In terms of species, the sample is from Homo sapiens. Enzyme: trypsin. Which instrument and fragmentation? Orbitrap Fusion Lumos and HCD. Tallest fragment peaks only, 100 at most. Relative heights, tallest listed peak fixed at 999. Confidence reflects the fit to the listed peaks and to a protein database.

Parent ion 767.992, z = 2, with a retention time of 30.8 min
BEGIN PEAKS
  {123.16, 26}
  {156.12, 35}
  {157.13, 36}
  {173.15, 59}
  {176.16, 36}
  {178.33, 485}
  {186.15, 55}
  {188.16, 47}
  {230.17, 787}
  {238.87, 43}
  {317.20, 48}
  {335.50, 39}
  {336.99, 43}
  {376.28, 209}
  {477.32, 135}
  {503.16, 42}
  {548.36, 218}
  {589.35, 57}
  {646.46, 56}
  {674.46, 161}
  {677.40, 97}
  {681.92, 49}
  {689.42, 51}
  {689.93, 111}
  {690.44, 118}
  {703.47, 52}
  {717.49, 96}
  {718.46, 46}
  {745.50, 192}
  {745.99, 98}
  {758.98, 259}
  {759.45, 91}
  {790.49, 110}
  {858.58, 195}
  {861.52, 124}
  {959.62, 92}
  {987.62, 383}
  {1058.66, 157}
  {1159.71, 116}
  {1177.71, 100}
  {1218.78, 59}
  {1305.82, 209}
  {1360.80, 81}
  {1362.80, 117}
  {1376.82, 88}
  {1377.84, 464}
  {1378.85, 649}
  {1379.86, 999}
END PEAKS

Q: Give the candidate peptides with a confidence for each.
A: (tmt)-SK(tmt)ALEATK(tmt)
Confidence: confident, 99%

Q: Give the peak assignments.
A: y1 = 376.28 | y2 = 477.32 | y3 = 548.36 | y4 = 677.40 | y5 = 790.49 | y6 = 861.52 | y7 = 1218.78 | b1 = 317.20 | b2 = 674.46 | b3 = 745.50 | b4 = 858.58 | b5 = 987.62 | b6 = 1058.66 | b7 = 1159.71 | a2 = 646.46 | parent-H2O^2 = 758.98 | cleaved tag = 230.17